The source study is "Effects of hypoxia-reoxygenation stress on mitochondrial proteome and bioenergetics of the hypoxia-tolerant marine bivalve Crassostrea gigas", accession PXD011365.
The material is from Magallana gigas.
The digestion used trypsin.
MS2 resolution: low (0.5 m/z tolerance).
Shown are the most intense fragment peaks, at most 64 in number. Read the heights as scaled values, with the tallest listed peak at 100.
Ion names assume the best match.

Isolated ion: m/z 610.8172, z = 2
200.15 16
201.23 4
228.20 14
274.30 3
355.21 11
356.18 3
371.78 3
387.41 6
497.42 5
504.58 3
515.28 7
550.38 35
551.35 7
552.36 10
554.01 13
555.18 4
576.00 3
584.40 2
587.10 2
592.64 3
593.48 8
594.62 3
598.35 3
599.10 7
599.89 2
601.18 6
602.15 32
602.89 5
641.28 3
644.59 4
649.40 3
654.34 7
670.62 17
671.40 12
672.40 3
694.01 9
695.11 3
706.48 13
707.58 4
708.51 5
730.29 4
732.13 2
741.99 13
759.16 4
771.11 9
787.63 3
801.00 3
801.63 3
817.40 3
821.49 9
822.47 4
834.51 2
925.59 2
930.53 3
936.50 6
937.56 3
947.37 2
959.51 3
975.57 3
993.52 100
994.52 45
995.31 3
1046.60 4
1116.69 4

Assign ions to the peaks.
274.30 y2
387.41 y3
550.38 y4
649.40 y5
706.48 y6
821.49 y7
936.50 y8
993.52 y9
554.01 y10²⁺
228.20 b2
515.28 b5
834.51 b8
1046.60 b10
975.57 y9-H2O
654.34 b7-NH3
817.40 b8-NH3
930.53 b9-NH3
200.15 a2
602.15 parent-H2O²⁺
551.35 y4 13C
707.58 y6 13C
822.47 y7 13C
937.56 y8 13C
994.52 y9 13C

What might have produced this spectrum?
NIGDDGVYLVR, probability 99%

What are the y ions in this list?
y2, y3, y4, y5, y6, y7, y8, y9 and y10.

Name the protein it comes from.
Translationally-controlled tumor-like protein (CGI_10011187, K1QXL9), residues 838 to 848 (other genes whose proteins hold it: 4).

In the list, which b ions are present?
b2, b5, b8 and b10.

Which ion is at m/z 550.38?
m/z 550.38 represents y4, namely the last 4 residues (YLVR), charge 1+.